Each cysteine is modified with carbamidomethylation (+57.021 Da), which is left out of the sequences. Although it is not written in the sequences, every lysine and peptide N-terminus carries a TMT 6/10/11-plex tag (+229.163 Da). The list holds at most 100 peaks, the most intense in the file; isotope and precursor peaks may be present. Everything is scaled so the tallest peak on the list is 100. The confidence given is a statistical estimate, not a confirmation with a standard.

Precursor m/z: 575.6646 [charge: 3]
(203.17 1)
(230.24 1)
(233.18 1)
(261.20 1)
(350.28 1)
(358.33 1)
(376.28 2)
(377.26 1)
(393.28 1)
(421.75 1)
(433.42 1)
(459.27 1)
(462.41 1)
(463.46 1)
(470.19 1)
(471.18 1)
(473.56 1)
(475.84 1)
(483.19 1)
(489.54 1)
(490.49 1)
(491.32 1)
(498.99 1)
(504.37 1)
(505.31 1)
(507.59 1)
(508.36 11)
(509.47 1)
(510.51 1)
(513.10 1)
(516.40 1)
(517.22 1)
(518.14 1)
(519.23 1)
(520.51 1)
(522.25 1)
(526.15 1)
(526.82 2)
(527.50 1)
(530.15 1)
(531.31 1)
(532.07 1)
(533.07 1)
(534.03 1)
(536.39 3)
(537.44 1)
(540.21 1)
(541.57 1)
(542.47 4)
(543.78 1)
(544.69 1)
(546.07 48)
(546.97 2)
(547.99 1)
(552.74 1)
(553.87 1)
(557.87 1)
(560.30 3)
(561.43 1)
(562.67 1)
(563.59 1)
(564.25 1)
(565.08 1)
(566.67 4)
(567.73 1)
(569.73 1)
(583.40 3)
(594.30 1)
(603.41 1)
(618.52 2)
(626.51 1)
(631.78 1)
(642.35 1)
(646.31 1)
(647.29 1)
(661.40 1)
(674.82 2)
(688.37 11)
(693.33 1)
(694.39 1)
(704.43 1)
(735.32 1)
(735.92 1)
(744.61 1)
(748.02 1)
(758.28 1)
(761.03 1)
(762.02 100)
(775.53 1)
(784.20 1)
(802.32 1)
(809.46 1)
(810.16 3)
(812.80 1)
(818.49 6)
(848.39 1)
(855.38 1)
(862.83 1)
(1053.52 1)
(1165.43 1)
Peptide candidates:
- DNTIEHLLPLFLA - 0.99
Mods: only the fixed ones | Chemical formula: C78[13C]4H130N17[15N]O22 | Theoretical neutral mass: 1723.9712 Da | Mass error: +0.5 ppm | Intensity explained: 49% | Backbone bonds with an ion: 3 of 12 | Protein: Serine/threonine-protein phosphatase 2A 65 kDa regulatory subunit A alpha isoform (Ppp2r1a, Q76MZ3) | Residues: 359-371 | Measured neutral mass: 1723.972 Da
Annotated peaks:
688.37 b10++
762.02 b11++
818.49 b12++

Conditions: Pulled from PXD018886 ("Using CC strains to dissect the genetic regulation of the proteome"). Taxonomy: Mus musculus. The sample: material: liver; strain: Collaborative Cross inbred strains (mixed); mixed: 10 Collaborative Cross mice of both sexes plus pooled reference channel. Proteins were digested with trypsin. The measurements used Orbitrap Fusion Lumos as the mass spectrometer and CID for fragmentation. Low-resolution MS/MS; allow 0.5 m/z on fragment masses.